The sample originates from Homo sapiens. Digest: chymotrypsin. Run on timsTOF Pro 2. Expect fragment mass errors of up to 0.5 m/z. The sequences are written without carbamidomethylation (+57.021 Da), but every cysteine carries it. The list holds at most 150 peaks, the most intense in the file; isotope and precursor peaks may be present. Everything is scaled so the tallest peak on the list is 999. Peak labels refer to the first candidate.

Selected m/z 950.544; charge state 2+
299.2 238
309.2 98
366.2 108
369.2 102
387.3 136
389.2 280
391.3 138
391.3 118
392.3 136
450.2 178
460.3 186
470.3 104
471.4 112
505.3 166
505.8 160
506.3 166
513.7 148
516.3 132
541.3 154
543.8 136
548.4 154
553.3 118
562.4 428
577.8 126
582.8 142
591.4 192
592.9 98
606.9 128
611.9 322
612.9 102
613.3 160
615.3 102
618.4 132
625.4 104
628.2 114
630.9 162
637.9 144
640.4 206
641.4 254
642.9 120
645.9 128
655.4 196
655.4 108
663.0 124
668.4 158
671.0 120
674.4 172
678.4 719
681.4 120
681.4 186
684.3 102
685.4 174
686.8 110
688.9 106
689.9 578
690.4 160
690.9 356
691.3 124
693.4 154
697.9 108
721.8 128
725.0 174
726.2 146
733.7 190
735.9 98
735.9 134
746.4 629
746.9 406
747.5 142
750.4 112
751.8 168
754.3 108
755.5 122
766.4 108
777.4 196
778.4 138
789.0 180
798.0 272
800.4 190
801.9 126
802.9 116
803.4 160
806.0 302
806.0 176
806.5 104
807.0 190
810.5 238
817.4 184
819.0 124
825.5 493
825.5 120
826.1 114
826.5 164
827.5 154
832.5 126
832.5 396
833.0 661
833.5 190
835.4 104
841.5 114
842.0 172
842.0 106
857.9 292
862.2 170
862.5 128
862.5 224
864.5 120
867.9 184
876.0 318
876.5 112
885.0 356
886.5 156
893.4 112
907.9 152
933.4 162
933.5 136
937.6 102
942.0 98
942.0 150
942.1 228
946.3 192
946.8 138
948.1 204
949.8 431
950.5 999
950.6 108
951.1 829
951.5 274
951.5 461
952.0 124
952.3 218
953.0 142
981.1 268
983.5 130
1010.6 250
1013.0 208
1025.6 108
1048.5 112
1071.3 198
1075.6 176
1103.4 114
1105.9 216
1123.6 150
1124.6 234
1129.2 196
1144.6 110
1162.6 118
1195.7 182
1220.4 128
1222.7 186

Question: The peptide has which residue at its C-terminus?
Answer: L/I = leucine or isoleucine.

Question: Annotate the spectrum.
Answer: y(4) = 391.3, y(6) +SI = 591.4, y(7) +S = 678.4, y(8) +V = 777.4, y(11) +GQI = 1075.6, b(7) = 825.5, b(9) +GQ = 1010.6, b(10) +I = 1123.6, b(11) +V = 1222.7, b(8)-H2O = 864.5

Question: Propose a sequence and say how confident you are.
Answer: TNLNRLIGQIVSSITASL (prob. 99%)

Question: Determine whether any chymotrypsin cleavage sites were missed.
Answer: 2: after L3 and L6.